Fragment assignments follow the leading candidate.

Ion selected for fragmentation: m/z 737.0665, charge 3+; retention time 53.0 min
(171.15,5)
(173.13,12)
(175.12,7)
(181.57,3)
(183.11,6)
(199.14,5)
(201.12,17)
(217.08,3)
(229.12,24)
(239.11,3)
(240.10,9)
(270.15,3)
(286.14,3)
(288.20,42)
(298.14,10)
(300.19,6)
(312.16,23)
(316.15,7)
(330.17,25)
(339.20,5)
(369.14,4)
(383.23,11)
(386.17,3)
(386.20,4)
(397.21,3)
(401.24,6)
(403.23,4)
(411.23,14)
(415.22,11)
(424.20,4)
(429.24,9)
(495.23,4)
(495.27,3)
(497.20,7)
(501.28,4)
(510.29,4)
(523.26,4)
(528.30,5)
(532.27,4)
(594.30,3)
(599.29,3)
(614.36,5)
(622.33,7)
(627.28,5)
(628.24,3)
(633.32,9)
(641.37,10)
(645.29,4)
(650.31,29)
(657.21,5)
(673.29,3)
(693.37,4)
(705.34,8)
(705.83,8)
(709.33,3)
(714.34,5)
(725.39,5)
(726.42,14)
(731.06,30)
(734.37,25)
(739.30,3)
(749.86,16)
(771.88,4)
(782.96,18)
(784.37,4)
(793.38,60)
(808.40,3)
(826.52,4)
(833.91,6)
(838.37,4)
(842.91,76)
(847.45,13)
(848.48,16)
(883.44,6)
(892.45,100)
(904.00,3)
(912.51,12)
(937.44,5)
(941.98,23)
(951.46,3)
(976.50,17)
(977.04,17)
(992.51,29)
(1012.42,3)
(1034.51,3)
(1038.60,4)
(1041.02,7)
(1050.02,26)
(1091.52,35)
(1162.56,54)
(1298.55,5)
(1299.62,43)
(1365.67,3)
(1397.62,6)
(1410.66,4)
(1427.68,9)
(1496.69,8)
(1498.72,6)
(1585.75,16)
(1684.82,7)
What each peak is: y1 at 175.12; y5 at 501.28; y6 at 614.36; y8 at 826.52; y10 at 1038.60; y12++ at 641.37; y13++ at 726.42; y14++ at 782.96; y15++ at 848.48; y16++ at 912.51; y17++ at 977.04; b3 at 386.17; y16-NH3++ at 904.00; b2-H2O at 239.11; b2-NH3 at 240.10; b3-NH3 at 369.14; b4-NH3 at 497.20; b5-NH3 at 628.24; b11-H2O at 1365.67; precursor-H2O+++ at 731.06
Rank 1: QQEQMLK[+42.0106]SRPDIVIATPGR
Confidence in the match: fairly confident, 90%
Next best: none
Mods: acetylation on K7
Theoretical neutral mass: 2208.1685 Da
Error: +4.2 ppm
Bonds covered: 11 of 18
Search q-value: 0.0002
Organism: Saccharomyces cerevisiae
Order not shown by the fragments: S8-R9, P10-D11, I12-V13, A15-G18

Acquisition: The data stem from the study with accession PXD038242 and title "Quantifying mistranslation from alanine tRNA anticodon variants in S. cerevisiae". Sample: Saccharomyces cerevisiae. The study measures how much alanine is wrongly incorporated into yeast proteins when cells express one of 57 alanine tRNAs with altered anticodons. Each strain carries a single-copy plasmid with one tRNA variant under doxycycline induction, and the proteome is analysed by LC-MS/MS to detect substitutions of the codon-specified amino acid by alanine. Conditions of this sample: material: cells; medium: medium lacking leucine and uracil. Proteolysis: trypsin. Mass spectrometer Orbitrap Eclipse, fragmentation HCD.